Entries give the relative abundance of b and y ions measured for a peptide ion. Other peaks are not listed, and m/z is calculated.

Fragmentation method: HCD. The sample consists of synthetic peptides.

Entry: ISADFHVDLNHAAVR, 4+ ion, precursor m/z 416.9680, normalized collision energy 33
[175.119] 51 (y1) / [201.123] 12 (b2) / [274.187] 9 (y2) / [277.164] 30 (y5++) / [334.185] 11 (y6++) / [345.224] 50 (y3) / [377.872] 12 (y10+++) / [390.727] 9 (y7++) /
[416.262] 100 (y4) / [426.895] 5 (y11+++) / [443.209] 4 (b8++) / [448.241] 13 (y8++) / [465.237] 4 (y12+++) / [488.916] 2 (y13+++) / [497.775] 21 (y9++) / [553.320] 30 (y5) /
[566.305] 25 (y10++) / [639.839] 3 (y11++) / [667.363] 22 (y6) / [697.352] 4 (y12++) / [780.448] 19 (y7) / [885.410] 6 (b8) / [895.474] 49 (y8) / [994.543] 29 (y9) /
[1131.602] 2 (y10)

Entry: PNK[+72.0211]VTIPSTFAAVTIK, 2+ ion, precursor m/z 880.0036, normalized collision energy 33
[147.113] 86 (y1) / [260.197] 60 (y2) / [361.245] 100 (y3) / [412.219] 58 (b3) / [460.313] 44 (y4) / [531.350] 53 (y5) / [602.387] 15 (y6) / [612.335] 16 (b5)

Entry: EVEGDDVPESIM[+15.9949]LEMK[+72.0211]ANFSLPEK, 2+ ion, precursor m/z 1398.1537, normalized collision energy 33
[147.113] 18 (y1) / [229.118] 18 (b2) / [373.208] 100 (y3) / [573.324] 13 (y5) / [645.236] 14 (b6) / [744.305] 14 (b7) / [834.436] 15 (y7) / [905.473] 21 (y8)

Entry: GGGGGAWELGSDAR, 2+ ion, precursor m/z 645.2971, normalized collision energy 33
[115.050] 3 (b2) / [172.072] 7 (b3) / [175.119] 25 (y1) / [229.093] 7 (b4) / [246.156] 62 (y2) / [286.115] 13 (b5) / [357.152] 17 (b6) / [361.183] 6 (y3) /
[448.215] 7 (y4) / [467.225] 3 (y8++) / [505.237] 61 (y5) / [543.231] 8 (b7) / [618.321] 71 (y6) / [672.274] 5 (b8) / [747.363] 83 (y7) / [785.358] 3 (b9) /
[933.442] 100 (y8) / [1004.480] 21 (y9) / [1061.501] 13 (y10) / [1118.522] 5 (y11) / [1175.544] 2 (y12)

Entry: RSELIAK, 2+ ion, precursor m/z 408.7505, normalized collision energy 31
[147.113] 93 (y1) / [218.150] 75 (y2) / [222.663] 1 (y4++) / [243.637] 2 (b4++) / [244.140] 2 (b2) / [300.179] 3 (b5++) / [331.234] 7 (y3) / [335.698] 1 (b6++) /
[373.183] 25 (b3) / [444.318] 4 (y4) / [486.267] 82 (b4) / [573.361] 1 (y5) / [599.351] 100 (b5) / [660.393] 3 (y6) / [670.388] 79 (b6)

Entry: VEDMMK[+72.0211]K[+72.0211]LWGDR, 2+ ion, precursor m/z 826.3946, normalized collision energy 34
[175.119] 71 (y1) / [229.118] 36 (b2) / [290.146] 9 (y2) / [344.145] 93 (b3) / [347.167] 64 (y3) / [475.186] 8 (b4) / [523.785] 4 (y7++) / [533.247] 80 (y4) /
[606.226] 4 (b5) / [646.331] 69 (y5) / [806.342] 4 (b6) / [846.447] 87 (y6) / [1046.563] 100 (y7) / [1177.603] 83 (y8) / [1308.644] 32 (y9) / [1423.671] 67 (y10) /
[1552.713] 9 (y11)

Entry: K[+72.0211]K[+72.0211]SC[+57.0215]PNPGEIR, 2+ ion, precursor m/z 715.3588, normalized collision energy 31
[175.119] 45 (y1) / [288.203] 32 (y2) / [343.185] 4 (y6++) / [401.239] 83 (b2) / [417.246] 5 (y3) / [474.267] 8 (y4) / [488.271] 32 (b3) / [571.320] 50 (y5) /
[628.303] 1 (b10++) / [685.363] 8 (y6) / [745.355] 1 (b5) / [782.416] 100 (y7) / [942.446] 3 (y8) / [956.451] 3 (b7) / [1013.472] 1 (b8)

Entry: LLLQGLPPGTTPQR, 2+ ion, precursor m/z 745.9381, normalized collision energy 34
[175.119] 19 (y1) / [227.175] 17 (b2) / [340.259] 2 (b3) / [378.704] 3 (y7++) / [400.230] 6 (y3) / [427.230] 17 (y8++) / [525.340] 6 (b5) / [659.347] 3 (y6) /
[756.400] 11 (y7) / [853.453] 100 (y8) / [966.537] 6 (y9) / [1023.558] 19 (y10) / [1151.617] 9 (y11)

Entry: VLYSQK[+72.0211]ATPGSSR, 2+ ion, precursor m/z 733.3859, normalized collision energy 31
[175.119] 12 (y1) / [213.160] 53 (b2) / [262.151] 5 (y2) / [349.183] 3 (y3) / [376.223] 11 (b3) / [406.204] 3 (y4) / [431.737] 1 (b7++) / [438.233] 4 (y8++) /
[463.255] 4 (b4) / [502.262] 5 (y9++) / [503.257] 100 (y5) / [545.778] 3 (y10++) / [591.314] 4 (b5) / [604.305] 39 (y6) / [627.310] 8 (y11++) / [646.330] 1 (b12++) /
[675.342] 72 (y7) / [683.852] 2 (y12++) / [791.430] 2 (b6) / [862.467] 2 (b7) / [875.458] 41 (y8) / [963.515] 1 (b8) / [1003.517] 14 (y9) / [1090.549] 42 (y10) /
[1253.612] 24 (y11) / [1291.653] 1 (b12) / [1366.696] 1 (y12)

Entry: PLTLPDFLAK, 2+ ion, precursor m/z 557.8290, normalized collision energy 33
[147.113] 17 (y1) / [211.144] 45 (b2) / [218.150] 16 (y2) / [331.234] 15 (y3) / [402.237] 3 (y7++) / [478.302] 20 (y4) / [637.356] 3 (b6) / [784.424] 4 (b7) /
[904.514] 100 (y8) / [1017.598] 40 (y9)

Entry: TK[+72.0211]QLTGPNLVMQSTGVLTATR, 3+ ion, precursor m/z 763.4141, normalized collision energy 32
[175.119] 100 (y1) / [276.167] 7 (y2) / [302.171] 41 (b2) / [359.216] 9 (y7++) / [430.230] 46 (b3) / [448.251] 37 (y4) / [456.743] 9 (b8++) / [543.314] 19 (b4) /
[561.336] 51 (y5) / [628.339] 9 (b11++) / [644.361] 10 (b5) / [660.404] 24 (y6) / [701.383] 9 (b6) / [717.425] 99 (y7) / [786.409] 3 (b14++) / [794.430] 6 (y15++) /
[818.473] 56 (y8) / [905.505] 65 (y9) / [912.479] 55 (b8) / [1025.563] 8 (b9) / [1033.564] 32 (y10) / [1164.604] 64 (y11) / [1263.673] 9 (y12) / [1490.800] 5 (y14)

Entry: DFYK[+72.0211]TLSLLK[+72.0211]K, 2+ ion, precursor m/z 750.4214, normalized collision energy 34
[147.113] 24 (y1) / [263.103] 49 (b2) / [347.229] 78 (y2) / [387.260] 4 (y6++) / [426.166] 15 (b3) / [460.313] 37 (y3) / [573.397] 17 (y4) / [660.429] 44 (y5) /
[773.513] 36 (y6) / [874.561] 100 (y7) / [1074.677] 42 (y8) / [1237.740] 15 (y9)

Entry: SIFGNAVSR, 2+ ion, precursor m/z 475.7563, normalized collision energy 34
[175.119] 38 (y1) / [201.123] 18 (b2) / [262.151] 6 (y2) / [348.192] 1 (b3) / [361.219] 8 (y3) / [375.698] 1 (y7++) / [432.257] 7 (y4) / [546.299] 12 (y5) /
[603.321] 50 (y6) / [750.389] 100 (y7)